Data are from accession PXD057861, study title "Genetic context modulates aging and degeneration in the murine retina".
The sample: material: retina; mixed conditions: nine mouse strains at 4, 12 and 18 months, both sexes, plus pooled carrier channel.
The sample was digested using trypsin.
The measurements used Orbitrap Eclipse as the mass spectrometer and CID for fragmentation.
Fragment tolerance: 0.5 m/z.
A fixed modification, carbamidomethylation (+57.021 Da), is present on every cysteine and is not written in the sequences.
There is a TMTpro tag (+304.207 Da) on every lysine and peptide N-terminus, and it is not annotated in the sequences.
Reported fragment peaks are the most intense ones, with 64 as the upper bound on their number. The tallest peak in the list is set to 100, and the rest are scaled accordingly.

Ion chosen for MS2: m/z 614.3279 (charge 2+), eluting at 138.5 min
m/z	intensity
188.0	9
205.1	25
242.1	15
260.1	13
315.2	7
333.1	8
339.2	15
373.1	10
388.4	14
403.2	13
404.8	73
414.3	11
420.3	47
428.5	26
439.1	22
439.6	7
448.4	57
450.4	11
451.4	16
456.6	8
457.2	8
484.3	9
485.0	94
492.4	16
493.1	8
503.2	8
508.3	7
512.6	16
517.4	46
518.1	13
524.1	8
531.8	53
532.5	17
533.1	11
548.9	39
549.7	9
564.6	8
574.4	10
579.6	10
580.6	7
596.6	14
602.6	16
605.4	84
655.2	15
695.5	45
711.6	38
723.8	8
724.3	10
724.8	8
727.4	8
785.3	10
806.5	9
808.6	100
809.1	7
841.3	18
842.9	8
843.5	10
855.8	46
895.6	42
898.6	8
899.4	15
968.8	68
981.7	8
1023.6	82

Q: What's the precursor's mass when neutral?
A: 1226.641 Da, from (m/z − 1.00728) × 2.

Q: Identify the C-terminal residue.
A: Tryptophan [W].

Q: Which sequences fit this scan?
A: GFWLSQW [good, 90%]

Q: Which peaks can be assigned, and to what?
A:
205.1,y1
333.1,y2
420.3,y3
695.5,b3
808.6,b4
895.6,b5
1023.6,b6
315.2,y2-H2O
403.2,y3-NH3
605.4,precursor-H2O²⁺

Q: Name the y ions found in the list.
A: y1, y2 and y3.

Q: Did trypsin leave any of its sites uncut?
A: No site was missed.

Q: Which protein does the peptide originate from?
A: Enoyl-[acyl-carrier-protein] reductase, mitochondrial (Mecr, Q9DCS3), residues 309 to 315.

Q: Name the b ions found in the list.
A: b3, b4, b5 and b6.